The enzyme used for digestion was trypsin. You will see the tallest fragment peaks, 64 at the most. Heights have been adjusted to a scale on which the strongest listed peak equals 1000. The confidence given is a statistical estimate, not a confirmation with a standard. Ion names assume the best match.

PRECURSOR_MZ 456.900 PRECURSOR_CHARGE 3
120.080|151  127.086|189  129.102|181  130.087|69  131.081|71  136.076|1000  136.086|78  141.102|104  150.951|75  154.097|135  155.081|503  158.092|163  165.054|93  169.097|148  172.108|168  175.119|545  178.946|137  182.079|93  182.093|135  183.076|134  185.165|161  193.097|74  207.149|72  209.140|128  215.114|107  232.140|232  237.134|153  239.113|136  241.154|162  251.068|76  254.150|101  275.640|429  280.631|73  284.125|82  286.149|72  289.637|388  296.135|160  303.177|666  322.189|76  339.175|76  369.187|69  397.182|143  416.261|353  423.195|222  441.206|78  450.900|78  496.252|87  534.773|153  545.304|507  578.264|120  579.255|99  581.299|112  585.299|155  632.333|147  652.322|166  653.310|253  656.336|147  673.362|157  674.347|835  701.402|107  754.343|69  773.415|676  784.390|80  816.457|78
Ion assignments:
175.119: y1
232.140: y2
303.177: y3
416.261: y4
545.304: y5
674.347: y6
773.415: y7
534.773: y10²⁺
585.299: y11²⁺
158.092: y1-NH3
215.114: y2-NH3
286.149: y3-NH3
656.336: y6-H2O
182.093: b2-H2O
183.076: b2-NH3
284.125: b3-NH3
441.206: b5-H2O
578.264: b6-H2O
579.255: b6-NH3
289.637: b6-H2O²⁺
339.175: b7-H2O²⁺
172.108: a2
450.900: p-H2O³⁺
209.140: internal HV-CO
237.134: internal HV
239.113: internal TH
296.135: internal GTH
397.182: internal TGTH
Potential peptides:
  QATGTHVEEIAGR (very high, 99%)
Elemental formula: C56H93N19O21; Theoretical neutral mass: 1367.6793 Da; Explained intensity: 54%; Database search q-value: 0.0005; Protein's organism: Salpingoeca rosetta